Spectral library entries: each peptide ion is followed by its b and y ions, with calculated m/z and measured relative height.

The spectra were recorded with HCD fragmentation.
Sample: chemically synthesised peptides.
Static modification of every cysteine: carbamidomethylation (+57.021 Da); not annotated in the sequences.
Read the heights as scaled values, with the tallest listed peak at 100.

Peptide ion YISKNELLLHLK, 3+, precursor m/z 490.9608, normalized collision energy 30
147.113 11 y(1)
255.674 4 y(4)^2+
260.197 14 y(2)
277.155 15 b(2)
312.216 5 y(5)^2+
364.187 2 b(3)
368.187 5 b(6)^2+
368.758 1 y(6)^2+
397.256 29 y(3)
490.300 4 y(8)^2+
510.340 40 y(4)
554.348 14 y(9)^2+
597.864 100 y(10)^2+
606.325 4 b(5)
623.424 52 y(5)
654.406 33 y(11)^2+
735.367 26 b(6)
736.508 18 y(6)
848.451 12 b(7)
865.551 12 y(7)
979.594 38 y(8)
1074.619 1 b(9)

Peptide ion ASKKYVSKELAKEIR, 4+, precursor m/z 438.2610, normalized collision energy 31
159.076 21 b(2)
175.119 29 y(1)
273.174 17 y(4)^2+
287.171 5 b(3)
288.203 89 y(2)
308.692 13 y(5)^2+
329.538 2 y(8)^3+
339.203 12 b(6)^2+
341.194 2 b(9)^3+
358.549 15 y(9)^3+
365.235 25 y(6)^2+
378.889 3 b(10)^3+
382.719 2 b(7)^2+
391.571 7 y(10)^3+
402.568 2 b(11)^3+
415.266 10 b(4)
417.246 100 y(3)
429.756 33 y(7)^2+
445.266 11 b(12)^3+
445.926 13 y(11)^3+
446.766 8 b(8)^2+
488.280 9 b(13)^3+
488.624 29 y(12)^3+
493.803 28 y(8)^2+
511.287 17 b(9)^2+
525.975 10 b(14)^3+
531.323 45 y(13)^3+
537.319 100 y(9)^2+
545.341 47 y(4)
560.333 88 y(14)^3+
567.830 13 b(10)^2+
578.330 13 b(5)
586.854 24 y(10)^2+
603.348 15 b(11)^2+
616.378 31 y(5)
667.396 2 b(12)^2+
668.385 37 y(11)^2+
677.398 5 b(6)
729.462 17 y(6)
732.433 30 y(12)^2+
764.430 2 b(7)
858.504 18 y(7)
986.599 2 y(8)
1073.631 4 y(9)

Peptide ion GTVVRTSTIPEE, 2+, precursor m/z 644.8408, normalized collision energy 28
148.060 5 y(1)
277.103 4 y(2)
374.156 100 y(3)
487.240 2 y(4)
513.314 1 b(5)
802.442 6 b(8)
915.526 77 b(9)
1031.537 1 y(9)
1141.621 3 b(11)

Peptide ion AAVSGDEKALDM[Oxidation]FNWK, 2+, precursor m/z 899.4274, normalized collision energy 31
143.081 39 b(2)
147.113 67 y(1)
242.150 73 b(3)
329.182 18 b(4)
333.192 100 y(2)
447.235 70 y(3)
501.230 15 b(6)
594.303 18 y(4)
733.335 12 b(14)^2+
741.339 88 y(5)
758.368 18 b(8)
778.856 73 y(13)^2+
828.390 55 y(14)^2+
829.405 55 b(9)
856.366 45 y(6)
969.450 61 y(7)
1040.487 100 y(8)
1057.516 58 b(11)
1168.582 33 y(9)
1297.625 12 y(10)
1465.663 18 b(14)
1556.705 15 y(13)

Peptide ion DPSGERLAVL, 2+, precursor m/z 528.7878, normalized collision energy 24
132.102 35 y(1)
213.087 17 b(2)
231.170 34 y(2)
300.119 14 b(3)
302.207 2 y(3)
357.140 2 b(4)
378.188 4 b(7)^2+
413.706 62 b(8)^2+
415.292 1 y(4)
422.748 5 y(8)^2+
463.241 100 b(9)^2+
471.274 29 y(9)^2+
486.183 4 b(5)
571.393 6 y(5)
642.284 4 b(6)
700.435 7 y(6)
755.368 8 b(7)
757.457 27 y(7)
826.405 70 b(8)
844.489 36 y(8)
925.474 45 b(9)

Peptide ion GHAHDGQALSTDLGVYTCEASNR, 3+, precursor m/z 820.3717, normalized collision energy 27
175.119 2 y(1)
368.656 2 y(6)^2+
376.194 12 y(3)
387.668 15 b(8)^2+
403.184 2 b(4)
419.180 8 y(7)^2+
444.210 16 b(9)^2+
447.231 14 y(4)
487.726 13 b(10)^2+
500.711 14 y(8)^2+
550.245 2 y(9)^2+
576.274 9 y(5)
595.763 66 b(12)^2+
652.305 28 b(13)^2+
680.816 80 b(14)^2+
703.291 4 b(7)
730.350 51 b(15)^2+
736.304 34 y(6)
774.328 13 b(8)
811.882 37 b(16)^2+
837.352 62 y(7)
862.405 10 b(17)^2+
887.412 17 b(9)
974.444 3 b(10)
1000.415 100 y(8)
1042.461 2 b(20)^2+
1099.484 19 y(9)
1156.505 64 y(10)
1190.518 11 b(12)
1269.589 7 y(11)
1303.603 4 b(13)
1360.624 4 b(14)
1459.692 8 b(15)

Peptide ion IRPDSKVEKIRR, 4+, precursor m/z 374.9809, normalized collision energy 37
175.119 30 y(1)
222.656 1 y(3)^2+
270.192 18 b(2)
286.703 21 y(4)^2+
310.207 1 y(7)^3+
331.220 2 y(2)
339.217 3 y(8)^3+
351.224 35 y(5)^2+
400.759 100 y(6)^2+
409.910 1 y(10)^3+
444.304 4 y(3)
461.944 5 y(11)^3+
464.806 11 y(7)^2+
482.272 60 b(4)
508.322 7 y(8)^2+
565.836 3 y(9)^2+
569.304 4 b(5)
572.399 4 y(4)
614.362 2 y(10)^2+
697.399 3 b(6)
701.442 3 y(5)

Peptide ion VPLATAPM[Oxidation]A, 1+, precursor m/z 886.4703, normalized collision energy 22
334.143 66 y(3)
381.250 3 b(4)
405.180 14 y(4)
482.297 8 b(5)
506.228 10 y(5)
553.334 100 b(6)
577.265 7 y(6)
650.387 1 b(7)
690.349 3 y(7)
787.402 4 y(8)
797.423 10 b(8)

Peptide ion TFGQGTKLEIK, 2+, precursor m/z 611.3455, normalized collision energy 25
147.113 34 y(1)
249.123 41 b(2)
260.197 65 y(2)
306.145 9 b(3)
389.239 6 y(3)
434.203 7 b(4)
458.777 7 y(8)^2+
481.751 4 b(9)^2+
487.287 100 y(9)^2+
491.225 2 b(5)
502.324 7 y(4)
560.822 35 y(10)^2+
592.273 1 b(6)
630.419 7 y(5)
720.367 3 b(7)
731.466 6 y(6)
788.488 39 y(7)
833.452 5 b(8)
916.546 6 y(8)
962.494 54 b(9)
973.568 73 y(9)
1075.578 19 b(10)
1120.636 1 y(10)

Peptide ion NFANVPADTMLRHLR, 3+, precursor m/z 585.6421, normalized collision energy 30
175.119 7 y(1)
262.119 21 b(2)
333.156 14 b(3)
425.262 2 y(3)
447.199 4 b(4)
463.771 18 y(7)^2+
546.267 4 b(5)
556.803 3 y(9)^2+
605.330 88 y(10)^2+
654.864 15 y(11)^2+
711.885 57 y(12)^2+
747.404 100 y(13)^2+
820.938 3 y(14)^2+